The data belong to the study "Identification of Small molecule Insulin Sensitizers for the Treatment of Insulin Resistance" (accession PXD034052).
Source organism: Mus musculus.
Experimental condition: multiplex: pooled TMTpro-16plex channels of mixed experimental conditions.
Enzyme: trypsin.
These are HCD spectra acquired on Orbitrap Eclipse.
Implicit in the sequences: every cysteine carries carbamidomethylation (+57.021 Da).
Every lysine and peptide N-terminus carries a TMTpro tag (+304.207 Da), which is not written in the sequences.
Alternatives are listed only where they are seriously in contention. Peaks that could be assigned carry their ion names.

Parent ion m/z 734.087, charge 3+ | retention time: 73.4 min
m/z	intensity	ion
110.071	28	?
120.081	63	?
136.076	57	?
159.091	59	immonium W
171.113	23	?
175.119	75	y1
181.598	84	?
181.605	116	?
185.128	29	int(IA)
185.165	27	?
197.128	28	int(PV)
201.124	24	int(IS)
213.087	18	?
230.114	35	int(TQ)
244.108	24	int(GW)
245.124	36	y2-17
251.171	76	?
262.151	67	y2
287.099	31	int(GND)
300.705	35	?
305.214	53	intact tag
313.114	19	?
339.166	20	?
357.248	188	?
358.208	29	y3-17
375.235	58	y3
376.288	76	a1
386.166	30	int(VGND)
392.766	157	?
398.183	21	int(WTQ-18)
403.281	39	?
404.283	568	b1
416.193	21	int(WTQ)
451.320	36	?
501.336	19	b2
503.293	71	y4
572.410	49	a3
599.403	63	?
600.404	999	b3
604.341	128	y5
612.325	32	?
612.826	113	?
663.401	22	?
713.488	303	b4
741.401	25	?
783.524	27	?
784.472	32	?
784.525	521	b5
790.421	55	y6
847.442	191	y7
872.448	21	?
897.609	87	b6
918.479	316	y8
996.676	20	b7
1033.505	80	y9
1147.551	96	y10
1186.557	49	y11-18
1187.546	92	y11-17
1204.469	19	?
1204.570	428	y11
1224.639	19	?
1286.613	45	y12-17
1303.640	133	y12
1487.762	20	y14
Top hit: VPVIALVGNDAGWTQISR (99%)
Formula: C93[13C]7H163N25[15N]2O28
Monoisotopic mass: 2199.2336 Da
Share of listed intensity explained: 78%
From protein: 2-hydroxyacyl-CoA lyase 2 (Ilvbl, Q8BU33)
Organism: Mus musculus
Measured neutral mass: 2199.239 Da
Order taken from the database: none